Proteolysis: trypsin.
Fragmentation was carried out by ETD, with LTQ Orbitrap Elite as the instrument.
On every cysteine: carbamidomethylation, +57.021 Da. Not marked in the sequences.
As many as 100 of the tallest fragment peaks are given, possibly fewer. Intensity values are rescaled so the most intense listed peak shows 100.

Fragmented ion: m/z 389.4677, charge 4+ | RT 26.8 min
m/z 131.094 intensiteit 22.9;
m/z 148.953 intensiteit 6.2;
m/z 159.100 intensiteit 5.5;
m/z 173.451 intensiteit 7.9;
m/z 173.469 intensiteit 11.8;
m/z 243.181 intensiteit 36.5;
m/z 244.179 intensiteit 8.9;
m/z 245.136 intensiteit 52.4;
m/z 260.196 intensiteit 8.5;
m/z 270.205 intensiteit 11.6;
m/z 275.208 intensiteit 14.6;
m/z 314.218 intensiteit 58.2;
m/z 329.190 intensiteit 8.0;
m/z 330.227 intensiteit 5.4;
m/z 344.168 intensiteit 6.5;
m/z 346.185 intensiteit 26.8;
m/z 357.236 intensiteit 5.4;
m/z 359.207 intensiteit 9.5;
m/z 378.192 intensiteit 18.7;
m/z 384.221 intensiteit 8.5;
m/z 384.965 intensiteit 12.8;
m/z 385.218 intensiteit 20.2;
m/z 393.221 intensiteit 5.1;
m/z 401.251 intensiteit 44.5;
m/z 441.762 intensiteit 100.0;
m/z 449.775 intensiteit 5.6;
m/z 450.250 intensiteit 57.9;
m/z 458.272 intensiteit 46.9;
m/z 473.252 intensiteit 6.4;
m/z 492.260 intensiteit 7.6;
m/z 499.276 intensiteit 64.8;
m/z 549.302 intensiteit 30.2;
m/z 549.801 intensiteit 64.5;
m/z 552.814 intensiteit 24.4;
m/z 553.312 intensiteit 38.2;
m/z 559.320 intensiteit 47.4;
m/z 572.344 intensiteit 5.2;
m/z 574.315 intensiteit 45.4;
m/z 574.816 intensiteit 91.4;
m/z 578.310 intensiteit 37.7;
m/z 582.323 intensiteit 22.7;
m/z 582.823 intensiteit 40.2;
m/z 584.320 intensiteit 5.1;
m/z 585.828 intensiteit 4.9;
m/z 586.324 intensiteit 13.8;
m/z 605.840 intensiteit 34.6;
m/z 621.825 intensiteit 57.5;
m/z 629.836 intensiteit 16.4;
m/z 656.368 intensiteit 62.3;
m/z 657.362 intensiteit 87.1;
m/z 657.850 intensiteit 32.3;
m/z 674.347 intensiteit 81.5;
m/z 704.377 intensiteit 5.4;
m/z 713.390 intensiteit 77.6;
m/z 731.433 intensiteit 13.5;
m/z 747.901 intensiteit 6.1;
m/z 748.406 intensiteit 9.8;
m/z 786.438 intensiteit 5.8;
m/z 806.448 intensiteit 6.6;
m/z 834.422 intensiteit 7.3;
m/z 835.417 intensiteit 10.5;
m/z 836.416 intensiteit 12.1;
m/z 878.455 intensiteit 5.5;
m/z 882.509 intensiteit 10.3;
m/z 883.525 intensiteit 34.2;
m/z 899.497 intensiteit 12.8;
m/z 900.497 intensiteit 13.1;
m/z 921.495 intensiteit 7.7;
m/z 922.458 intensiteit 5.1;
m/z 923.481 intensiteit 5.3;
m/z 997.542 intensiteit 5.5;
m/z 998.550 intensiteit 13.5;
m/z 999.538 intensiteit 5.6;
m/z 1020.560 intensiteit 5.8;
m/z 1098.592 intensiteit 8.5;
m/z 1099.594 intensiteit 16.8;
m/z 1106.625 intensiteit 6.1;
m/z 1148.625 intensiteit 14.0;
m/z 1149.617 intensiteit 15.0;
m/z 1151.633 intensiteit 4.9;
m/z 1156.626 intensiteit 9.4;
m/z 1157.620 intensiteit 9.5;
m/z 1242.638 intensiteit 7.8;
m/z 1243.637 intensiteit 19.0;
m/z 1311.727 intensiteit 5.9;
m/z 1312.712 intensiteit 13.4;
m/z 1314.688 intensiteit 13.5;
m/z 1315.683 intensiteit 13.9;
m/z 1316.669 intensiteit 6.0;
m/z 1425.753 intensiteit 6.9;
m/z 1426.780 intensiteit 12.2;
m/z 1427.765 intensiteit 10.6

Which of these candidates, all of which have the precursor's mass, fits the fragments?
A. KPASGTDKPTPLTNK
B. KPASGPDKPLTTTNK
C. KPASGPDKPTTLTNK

Pick A, KPASGTDKPTPLTNK. Tally of matched c and z ions: 28 for A, 17 for B and 18 for C.

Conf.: almost certain, 99%
Assignments: 441.762 -> z8²⁺, 657.362 -> z6, 674.347 -> c7, 713.390 -> c14²⁺, 499.276 -> z9²⁺, 549.801 -> z10²⁺, 656.368 -> c13²⁺, 314.218 -> c3, 450.250 -> c9²⁺, 621.825 -> z12²⁺, 245.136 -> z2, 559.320 -> c6, 458.272 -> c5, 401.251 -> c4, 578.310 -> z11²⁺, 243.181 -> c2, 605.840 -> c12²⁺, 883.525 -> z8+H, 549.302 -> c11²⁺, 346.185 -> z3, 131.094 -> z1, 1099.594 -> z10+H, 1315.683 -> z13+H M+1, 1314.688 -> z13+H, 998.550 -> z9+H, 900.497 -> c9 M+1, 899.497 -> c9, 882.509 -> z8, 1157.620 -> z11+H M+1, 1156.626 -> z11+H, 1098.592 -> z10, 329.190 -> z6²⁺, 1242.638 -> z12, 1425.753 -> c14, 1311.727 -> c13, 999.538 -> c10-H, 997.542 -> z9, 572.344 -> y5